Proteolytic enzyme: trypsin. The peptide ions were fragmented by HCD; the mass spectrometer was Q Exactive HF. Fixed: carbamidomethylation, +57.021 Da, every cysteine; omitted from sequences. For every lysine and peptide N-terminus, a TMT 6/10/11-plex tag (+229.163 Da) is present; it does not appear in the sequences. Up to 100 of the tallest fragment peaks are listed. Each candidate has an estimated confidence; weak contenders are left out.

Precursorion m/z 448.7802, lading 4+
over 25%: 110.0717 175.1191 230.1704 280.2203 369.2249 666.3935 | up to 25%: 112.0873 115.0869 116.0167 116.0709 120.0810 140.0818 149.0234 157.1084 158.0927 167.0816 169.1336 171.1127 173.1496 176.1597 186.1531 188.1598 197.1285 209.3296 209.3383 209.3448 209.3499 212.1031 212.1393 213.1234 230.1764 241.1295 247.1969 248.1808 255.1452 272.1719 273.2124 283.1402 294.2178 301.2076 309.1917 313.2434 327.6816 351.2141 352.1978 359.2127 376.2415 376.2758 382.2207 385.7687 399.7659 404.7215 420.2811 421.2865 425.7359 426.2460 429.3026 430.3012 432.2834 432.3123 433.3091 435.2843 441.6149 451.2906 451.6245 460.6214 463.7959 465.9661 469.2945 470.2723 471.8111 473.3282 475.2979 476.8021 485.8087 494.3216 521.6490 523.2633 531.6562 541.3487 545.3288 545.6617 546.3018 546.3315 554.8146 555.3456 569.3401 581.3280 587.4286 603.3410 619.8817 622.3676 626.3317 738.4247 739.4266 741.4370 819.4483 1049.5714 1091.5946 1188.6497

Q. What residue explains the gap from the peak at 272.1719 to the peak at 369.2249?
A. The step is 97.0530; proline (P) has residue mass 97.0528 and matches it.

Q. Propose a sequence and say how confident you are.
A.
1. KPNATRPVTPPR 0.99

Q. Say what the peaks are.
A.
175.1191: y1
272.1719: y2
369.2249: y3
470.2723: y4
569.3401: y5
666.3935: y6
554.8146: y10 2+
603.3410: y11 2+
587.4286: b1
294.2178: b1 2+
399.7659: b3 2+
435.2843: b4 2+
485.8087: b5 2+
376.2415: b6 3+
441.6149: b8 3+
475.2979: b9 3+
157.1084: y1-H2O
158.0927: y1-NH3
255.1452: y2-NH3
351.2141: y3-H2O
352.1978: y3-NH3
1091.5946: y10-NH3
546.3018: y10-NH3 2+
1188.6497: y11-NH3
476.8021: b5-H2O 2+
555.3456: b6-NH3 2+
283.1402: int. PNA
426.2460: int. ATRP
112.0873: imm R-NH3
230.1704: tag ion

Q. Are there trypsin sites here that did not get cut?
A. There are none.

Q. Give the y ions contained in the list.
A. y1, y2, y3, y4, y5, y6, y10 and y11.

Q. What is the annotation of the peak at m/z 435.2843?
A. The peak at m/z 435.2843 is b4 2+: the first 4 residues (KPNA), charge 2+.

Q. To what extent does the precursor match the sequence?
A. Theory gives m/z 448.7794; the error is then +1.8 ppm.